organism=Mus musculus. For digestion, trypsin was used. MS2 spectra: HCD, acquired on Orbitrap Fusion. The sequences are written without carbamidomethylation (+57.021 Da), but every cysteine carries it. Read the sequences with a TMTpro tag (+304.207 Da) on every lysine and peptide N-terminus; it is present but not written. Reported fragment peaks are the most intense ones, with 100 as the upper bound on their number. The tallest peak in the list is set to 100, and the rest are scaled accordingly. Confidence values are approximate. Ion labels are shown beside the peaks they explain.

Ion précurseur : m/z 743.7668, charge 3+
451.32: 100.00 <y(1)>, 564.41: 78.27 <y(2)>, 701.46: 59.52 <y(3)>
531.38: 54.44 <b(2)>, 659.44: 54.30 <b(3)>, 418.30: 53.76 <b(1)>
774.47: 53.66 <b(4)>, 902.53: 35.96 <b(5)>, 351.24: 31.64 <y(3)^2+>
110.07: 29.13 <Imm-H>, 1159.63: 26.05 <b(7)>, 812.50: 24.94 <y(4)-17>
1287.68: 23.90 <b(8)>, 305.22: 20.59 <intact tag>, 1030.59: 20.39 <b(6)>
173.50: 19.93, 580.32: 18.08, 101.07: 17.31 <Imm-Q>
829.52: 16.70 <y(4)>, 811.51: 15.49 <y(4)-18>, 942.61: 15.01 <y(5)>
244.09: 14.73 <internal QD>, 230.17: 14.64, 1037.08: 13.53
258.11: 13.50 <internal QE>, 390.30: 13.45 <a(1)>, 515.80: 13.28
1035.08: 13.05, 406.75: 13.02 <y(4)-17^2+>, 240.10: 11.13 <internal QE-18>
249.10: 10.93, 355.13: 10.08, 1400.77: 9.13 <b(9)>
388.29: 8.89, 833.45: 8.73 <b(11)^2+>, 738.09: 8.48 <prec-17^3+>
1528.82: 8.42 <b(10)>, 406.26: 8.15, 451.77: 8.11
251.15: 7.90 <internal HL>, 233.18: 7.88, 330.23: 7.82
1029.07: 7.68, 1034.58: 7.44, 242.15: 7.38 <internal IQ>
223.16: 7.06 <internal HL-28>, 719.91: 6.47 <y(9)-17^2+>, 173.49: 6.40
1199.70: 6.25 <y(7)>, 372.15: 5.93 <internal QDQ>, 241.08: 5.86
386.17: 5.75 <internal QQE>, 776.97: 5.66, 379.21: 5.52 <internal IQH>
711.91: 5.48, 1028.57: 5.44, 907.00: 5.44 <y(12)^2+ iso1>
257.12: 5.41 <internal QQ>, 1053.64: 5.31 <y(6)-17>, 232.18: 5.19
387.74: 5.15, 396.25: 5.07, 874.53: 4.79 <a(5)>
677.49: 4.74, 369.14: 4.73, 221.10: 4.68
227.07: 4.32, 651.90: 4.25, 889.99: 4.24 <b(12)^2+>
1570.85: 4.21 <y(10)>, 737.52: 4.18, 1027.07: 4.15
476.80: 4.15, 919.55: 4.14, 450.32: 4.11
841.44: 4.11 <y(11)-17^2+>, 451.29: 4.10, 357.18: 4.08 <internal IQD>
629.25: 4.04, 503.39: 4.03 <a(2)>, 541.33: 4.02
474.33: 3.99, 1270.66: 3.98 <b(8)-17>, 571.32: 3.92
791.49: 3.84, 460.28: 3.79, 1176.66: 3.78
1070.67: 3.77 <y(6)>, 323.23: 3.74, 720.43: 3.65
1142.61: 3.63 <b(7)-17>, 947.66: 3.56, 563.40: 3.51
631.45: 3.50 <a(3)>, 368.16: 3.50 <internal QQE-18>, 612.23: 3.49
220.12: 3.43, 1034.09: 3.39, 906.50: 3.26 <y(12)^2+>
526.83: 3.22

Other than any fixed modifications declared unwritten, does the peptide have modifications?
None to report.

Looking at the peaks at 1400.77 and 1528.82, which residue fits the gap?
The observed gap, 128.05, agrees with the residue mass of glutamine (Q), 128.06.

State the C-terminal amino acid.
It is lysine (K).

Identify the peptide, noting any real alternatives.
- LIQDQQEQIQHLK	99%

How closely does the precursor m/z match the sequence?
Using the theoretical m/z of 743.7664, one obtains an error of +0.5 ppm.

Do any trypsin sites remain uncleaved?
Missed sites: 0.

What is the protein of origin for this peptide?
DNA repair protein RAD50 (Rad50, P70388), residues 852 to 864.

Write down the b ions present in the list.
b1, b2, b3, b4, b5, b6, b7, b8, b9, b10, b11 and b12.